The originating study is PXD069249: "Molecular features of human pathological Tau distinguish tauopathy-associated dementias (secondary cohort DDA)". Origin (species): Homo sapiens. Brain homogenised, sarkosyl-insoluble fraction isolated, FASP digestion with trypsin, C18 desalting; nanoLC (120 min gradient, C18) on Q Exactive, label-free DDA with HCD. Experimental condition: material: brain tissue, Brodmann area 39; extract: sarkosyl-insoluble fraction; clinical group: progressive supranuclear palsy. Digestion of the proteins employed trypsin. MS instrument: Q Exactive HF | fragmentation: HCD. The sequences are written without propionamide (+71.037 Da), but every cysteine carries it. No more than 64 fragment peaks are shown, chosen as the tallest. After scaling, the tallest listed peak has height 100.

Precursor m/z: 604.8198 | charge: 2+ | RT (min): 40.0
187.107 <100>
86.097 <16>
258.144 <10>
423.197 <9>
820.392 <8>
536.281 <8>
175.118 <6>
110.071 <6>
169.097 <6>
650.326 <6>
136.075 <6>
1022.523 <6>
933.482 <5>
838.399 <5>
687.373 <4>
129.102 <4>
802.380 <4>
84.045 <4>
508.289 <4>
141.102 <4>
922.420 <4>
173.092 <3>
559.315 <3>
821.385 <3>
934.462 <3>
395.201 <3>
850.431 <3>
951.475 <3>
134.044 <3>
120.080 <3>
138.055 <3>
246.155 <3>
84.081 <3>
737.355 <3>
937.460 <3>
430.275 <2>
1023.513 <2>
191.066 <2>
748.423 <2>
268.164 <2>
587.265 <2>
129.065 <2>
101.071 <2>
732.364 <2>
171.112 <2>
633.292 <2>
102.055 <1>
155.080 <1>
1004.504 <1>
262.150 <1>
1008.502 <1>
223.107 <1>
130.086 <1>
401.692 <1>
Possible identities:
1. AVDHINSTIAPA (prob. 0.99)
Calculated monoisotopic mass: 1207.6197 Da | Cleavages seen: 8 of 11 | Protein match: Gamma-enolase (ENO2, P09104) | Organism: Homo sapiens | Termini: one end was not made by the enzyme
What each peak is: 86.097 is immonium L/I | 110.071 is immonium H | 169.097 is y2-H2O+ | 171.112 is b2+ | 187.107 is y2+ | 258.144 is y3+ | 395.201 is a4+ | 423.197 is b4+ | 508.289 is a5+ | 536.281 is b5+ | 633.292 is b6-NH3+ | 650.326 is b6+ | 737.355 is b7+ | 820.392 is b8-H2O+ | 838.399 is b8+ | 933.482 is b9-H2O+ | 934.462 is b9-NH3+ | 1004.504 is b10-H2O+ | 1022.523 is b10+